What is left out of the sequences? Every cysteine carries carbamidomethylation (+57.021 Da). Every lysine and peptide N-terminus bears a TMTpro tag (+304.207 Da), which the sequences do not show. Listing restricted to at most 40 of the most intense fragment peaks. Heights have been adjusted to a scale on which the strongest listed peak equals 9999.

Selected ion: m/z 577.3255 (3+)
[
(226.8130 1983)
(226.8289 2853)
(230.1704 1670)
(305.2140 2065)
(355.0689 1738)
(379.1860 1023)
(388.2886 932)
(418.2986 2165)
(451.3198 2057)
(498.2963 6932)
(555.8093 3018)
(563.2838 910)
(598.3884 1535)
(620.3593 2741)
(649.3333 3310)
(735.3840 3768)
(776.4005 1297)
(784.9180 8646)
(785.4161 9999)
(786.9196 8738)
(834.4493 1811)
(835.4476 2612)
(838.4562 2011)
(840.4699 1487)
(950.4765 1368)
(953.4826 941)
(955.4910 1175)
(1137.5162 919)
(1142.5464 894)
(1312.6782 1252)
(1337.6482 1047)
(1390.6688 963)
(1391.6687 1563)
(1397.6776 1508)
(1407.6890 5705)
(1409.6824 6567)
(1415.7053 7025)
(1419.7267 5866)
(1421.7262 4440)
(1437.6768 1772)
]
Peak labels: nothing assigned
Suggested sequence: not identified
Neutral mass: 1728.955 Da

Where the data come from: Proteins were subjected to digestion with trypsin. Instrument used: Orbitrap Fusion Lumos.